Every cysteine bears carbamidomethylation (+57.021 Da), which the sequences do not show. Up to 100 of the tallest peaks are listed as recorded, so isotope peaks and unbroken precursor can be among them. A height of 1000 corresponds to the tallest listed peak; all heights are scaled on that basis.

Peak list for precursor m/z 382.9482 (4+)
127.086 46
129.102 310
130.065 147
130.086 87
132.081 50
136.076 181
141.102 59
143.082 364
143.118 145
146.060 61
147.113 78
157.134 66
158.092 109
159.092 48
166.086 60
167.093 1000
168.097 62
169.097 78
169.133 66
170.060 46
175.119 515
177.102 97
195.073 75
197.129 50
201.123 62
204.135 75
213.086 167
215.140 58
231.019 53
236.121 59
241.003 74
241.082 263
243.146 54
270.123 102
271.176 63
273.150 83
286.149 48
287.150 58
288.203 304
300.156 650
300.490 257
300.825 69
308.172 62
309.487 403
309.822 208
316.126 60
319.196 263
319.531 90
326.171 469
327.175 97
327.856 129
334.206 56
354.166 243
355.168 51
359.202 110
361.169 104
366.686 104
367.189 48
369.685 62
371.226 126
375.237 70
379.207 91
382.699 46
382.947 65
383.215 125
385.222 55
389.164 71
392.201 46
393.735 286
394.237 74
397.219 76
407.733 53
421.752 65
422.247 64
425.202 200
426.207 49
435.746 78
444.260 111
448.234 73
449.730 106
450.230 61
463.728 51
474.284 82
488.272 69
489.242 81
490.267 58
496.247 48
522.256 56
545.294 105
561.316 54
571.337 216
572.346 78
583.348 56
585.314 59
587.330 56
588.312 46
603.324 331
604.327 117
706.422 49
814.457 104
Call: unassigned
Measured neutral mass: 1527.764 Da

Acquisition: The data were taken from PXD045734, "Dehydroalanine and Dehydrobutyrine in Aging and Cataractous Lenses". Organism of origin: Homo sapiens. Proteins were subjected to digestion with trypsin. How were the spectra acquired? On Q Exactive, using HCD.